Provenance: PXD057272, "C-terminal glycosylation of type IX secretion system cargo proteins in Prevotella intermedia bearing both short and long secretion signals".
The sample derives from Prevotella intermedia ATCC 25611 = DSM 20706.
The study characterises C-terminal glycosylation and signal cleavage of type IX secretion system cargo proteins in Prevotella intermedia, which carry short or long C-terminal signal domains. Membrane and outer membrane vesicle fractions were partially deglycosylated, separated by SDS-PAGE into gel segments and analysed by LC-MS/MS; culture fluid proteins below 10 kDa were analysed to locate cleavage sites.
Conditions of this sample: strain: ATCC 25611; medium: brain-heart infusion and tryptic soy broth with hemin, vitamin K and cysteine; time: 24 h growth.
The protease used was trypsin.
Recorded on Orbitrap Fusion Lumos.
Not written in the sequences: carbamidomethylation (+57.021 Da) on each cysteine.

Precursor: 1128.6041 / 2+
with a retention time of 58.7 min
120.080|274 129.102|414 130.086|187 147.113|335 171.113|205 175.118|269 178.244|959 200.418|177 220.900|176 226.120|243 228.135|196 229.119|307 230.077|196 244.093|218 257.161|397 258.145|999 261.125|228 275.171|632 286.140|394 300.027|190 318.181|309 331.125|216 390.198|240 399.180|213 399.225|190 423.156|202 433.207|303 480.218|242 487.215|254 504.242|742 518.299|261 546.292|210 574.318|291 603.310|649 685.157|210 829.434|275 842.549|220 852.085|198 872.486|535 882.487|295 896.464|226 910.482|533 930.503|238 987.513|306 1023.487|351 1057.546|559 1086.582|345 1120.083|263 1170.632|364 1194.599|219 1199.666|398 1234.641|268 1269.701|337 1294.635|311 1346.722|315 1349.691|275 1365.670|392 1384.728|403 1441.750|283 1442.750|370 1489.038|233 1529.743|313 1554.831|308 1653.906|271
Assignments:
147.113: y1 +K
275.171: y2 +Q
390.198: y3 +D
504.242: y4 +N
603.310: y5 +V
872.486: y8 +GLV
987.513: y9 +D
1086.582: y10 +V
1199.666: y11 +I
1346.722: y12 +F
229.119: b2 +ID
399.225: b4 +LG
546.292: b5 +F
910.482: b8 +LNH
1057.546: b9 +F
1170.632: b10 +I
1269.701: b11 +V
1384.728: b12 +D
1441.750: b13 +G
1554.831: b14 +L
1653.906: b15 +V
129.102: y1-H2O
130.086: y1-NH3
257.161: y2-H2O
258.145: y2-NH3
487.215: y4-NH3
518.299: a5
882.487: a8
1120.083: parent-NH3++
171.113: LG internal
228.135: LN internal
230.077: ND internal
244.093: DQ internal
286.140: DLG internal
318.181: LGF internal
399.180: NHF internal
433.207: DLGF internal
120.080: immonium F
1442.750: b13 isotope
ID: IDLGFLNHFIVDGLVVNDQK
How sure: 98%
Modifications: none | Calculated mass: 2255.1950 Da | Precursor error: -0.6 ppm | Matched intensity: 67% | Bonds covered: 15 of 19 | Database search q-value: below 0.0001